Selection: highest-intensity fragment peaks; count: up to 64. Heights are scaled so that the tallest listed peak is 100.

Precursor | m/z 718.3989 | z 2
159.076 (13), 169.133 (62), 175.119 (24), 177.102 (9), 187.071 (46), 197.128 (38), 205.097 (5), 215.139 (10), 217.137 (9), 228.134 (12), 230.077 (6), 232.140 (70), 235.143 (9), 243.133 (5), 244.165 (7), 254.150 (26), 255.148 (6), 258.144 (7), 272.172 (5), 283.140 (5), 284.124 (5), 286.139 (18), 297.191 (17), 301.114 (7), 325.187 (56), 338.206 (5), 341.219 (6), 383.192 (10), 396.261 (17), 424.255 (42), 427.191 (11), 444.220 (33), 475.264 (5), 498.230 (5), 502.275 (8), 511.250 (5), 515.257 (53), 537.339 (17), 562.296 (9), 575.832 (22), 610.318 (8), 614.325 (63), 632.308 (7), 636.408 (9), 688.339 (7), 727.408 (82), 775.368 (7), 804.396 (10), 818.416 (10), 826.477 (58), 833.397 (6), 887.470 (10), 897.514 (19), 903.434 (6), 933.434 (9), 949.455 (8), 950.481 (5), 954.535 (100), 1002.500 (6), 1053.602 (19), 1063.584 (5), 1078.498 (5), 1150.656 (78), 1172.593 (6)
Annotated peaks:
175.119,y1 +R
232.140,y2 +G
444.220,y4 +PD
515.257,y5 +A
614.325,y6 +V
727.408,y7 +I
826.477,y8 +V
897.514,y9 +A
954.535,y10 +G
1053.602,y11 +V
1150.656,y12 +P
575.832,y12++
187.071,b2 +GE
286.139,b3 +V
383.192,b4 +P
610.318,b7 +VGA
427.191,y4-NH3
498.230,y5-NH3
159.076,a2
258.144,a3
169.133,int(VP-CO)
197.128,int(VP)
228.134,int(VGA)
254.150,int(PVG)
284.124,int(APD)
325.187,int(PVGA)
341.219,int(GAVI)
424.255,int(PVGAV)
537.339,int(PVGAVI)
Likeliest peptide: GEVPVGAVIVAPDGR (confidence 0.99)
Modified residues: none
Molecular formula: C63H106N18O20
Error: +0.1 ppm
Source protein: tRNA-specific adenosine deaminase (tadA, Q5LP67)
Species: Ruegeria pomeroyi
Order not shown by the fragments: G1-E2, P12-D13

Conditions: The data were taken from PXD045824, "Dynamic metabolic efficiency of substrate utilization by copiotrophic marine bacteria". Organisms in this study: Alteromonas macleodii and Ruegeria pomeroyi DSS-3. Experimental condition: strain: DSS-3; material: cells; medium: acetate. Digestion protease: trypsin. Mass spectrometer: Orbitrap Fusion.